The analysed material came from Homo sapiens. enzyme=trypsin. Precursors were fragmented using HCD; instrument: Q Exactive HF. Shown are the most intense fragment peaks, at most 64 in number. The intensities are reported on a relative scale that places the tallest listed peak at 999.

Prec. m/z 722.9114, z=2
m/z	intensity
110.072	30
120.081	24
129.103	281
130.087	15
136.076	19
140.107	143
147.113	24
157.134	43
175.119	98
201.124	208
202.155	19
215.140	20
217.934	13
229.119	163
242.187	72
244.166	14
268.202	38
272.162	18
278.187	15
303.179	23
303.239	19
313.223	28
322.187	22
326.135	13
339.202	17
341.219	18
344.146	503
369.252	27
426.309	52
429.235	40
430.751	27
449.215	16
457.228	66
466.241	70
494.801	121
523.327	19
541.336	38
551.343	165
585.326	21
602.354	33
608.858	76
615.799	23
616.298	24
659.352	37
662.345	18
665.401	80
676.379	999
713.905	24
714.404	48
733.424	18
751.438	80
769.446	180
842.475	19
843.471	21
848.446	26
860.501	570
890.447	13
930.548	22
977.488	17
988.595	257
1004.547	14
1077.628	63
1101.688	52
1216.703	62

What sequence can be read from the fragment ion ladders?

Precursor record: m/z 722.9114 | charge 2+ | neutral mass 1443.808 Da.

With water plus a proton (19.018) as the starting point, the y ladder from the C-terminus reads:
y1 175.119: +156.101 = R
y2 303.179: +128.060 = Q
y3 466.241: +163.062 = Y
y5 676.379: +210.138 = maybe L/I + P; order not shown
y ion 860.501: +184.122 = maybe A + L/I; order not shown
y ion 988.595: +128.094 = K
y ion 1101.688: +113.093 = L/I
y ion 1216.703: +115.015 = D
Step from the final y ion to the whole peptide (MH+): 228.11 = maybe D + L/I, or E + V, or M + P; order not shown

b ladder from the N-terminus, baseline proton = 1.007:
b2 229.119: +228.112 = maybe D + L/I, or E + V, or M + P; order not shown
b3 344.146: +115.027 = D
b4 457.228: +113.082 = L/I
b5 585.326: +128.098 = K
b ion 769.446: +184.120 = maybe A + L/I; order not shown

Putting the steps together: <gap 228.112>DLK<gap 184.120><gap 210.138>YQR. This is not a full sequence. Any L could be I.

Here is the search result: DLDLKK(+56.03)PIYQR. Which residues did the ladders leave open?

228.112: DL, 228.111 by calculation
184.120: K(+56.03), 184.121 by calculation
210.138: PI, 210.137 by calculation
The peptide's calculated mass is 1443.809 Da.

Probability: 90%
Ion assignments: 136.076 [immonium Y], 175.119 [y(1)], 201.124 [a(2)], 229.119 [b(2)], 242.187 [LK internal], 303.179 [y(2)], 313.223 [KK(+56.03) internal], 326.135 [b(3)-H2O], 344.146 [b(3)], 426.309 [LKK(+56.03) internal], 429.235 [a(4)], 430.751 [y(6)++], 449.215 [y(3)-NH3], 457.228 [b(4)], 466.241 [y(3)], 494.801 [y(7)++], 541.336 [DLKK(+56.03) internal], 551.343 [y(8)++], 585.326 [b(5)], 608.858 [y(9)++], 659.352 [y(5)-NH3], 665.401 [y(10)++], 676.379 [y(5)], 713.905 [p-H2O++], 714.404 [p-NH3++], 751.438 [b(6)-H2O], 769.446 [b(6)], 843.471 [y(6)-NH3], 860.501 [y(6)], 988.595 [y(7)], 1101.688 [y(8)], 1216.703 [y(9)]